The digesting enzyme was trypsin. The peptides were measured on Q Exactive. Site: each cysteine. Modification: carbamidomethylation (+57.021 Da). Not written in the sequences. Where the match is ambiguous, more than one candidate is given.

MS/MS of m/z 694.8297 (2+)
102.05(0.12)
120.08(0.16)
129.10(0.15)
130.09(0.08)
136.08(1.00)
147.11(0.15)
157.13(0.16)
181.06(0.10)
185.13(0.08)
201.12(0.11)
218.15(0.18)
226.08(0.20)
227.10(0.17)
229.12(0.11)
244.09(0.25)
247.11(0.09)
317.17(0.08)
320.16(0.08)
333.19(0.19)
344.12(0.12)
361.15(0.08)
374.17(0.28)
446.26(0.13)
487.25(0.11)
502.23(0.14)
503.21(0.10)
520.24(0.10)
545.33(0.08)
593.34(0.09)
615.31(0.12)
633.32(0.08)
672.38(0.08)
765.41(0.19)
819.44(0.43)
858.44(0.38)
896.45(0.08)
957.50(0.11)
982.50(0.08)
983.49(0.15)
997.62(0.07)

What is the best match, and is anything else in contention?
ENYYPEFLWK
Estimated confidence: very strong, 99%

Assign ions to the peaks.
y1 = 147.11 | y2 = 333.19 | y4 = 593.34 | y6 = 819.44 | y7 = 982.50 | b2 = 244.09 | y1-18 = 129.10 | y1-17 = 130.09 | b2-18 = 226.08 | a1 = 102.05 | int. PE = 227.10 | int. PEF = 374.17 | int. PEFL = 487.25 | F immonium = 120.08 | Y immonium = 136.08
Probably mixed in: QYIDLINNQSMGYVIDAK, charge 3, m/z 695.68; its peaks: y2 = 218.15 | y4 = 446.26 | b4 = 520.24 | y5 = 545.33 | b5 = 633.32 | y7 = 765.41 | y8 = 896.45 | y9 = 983.49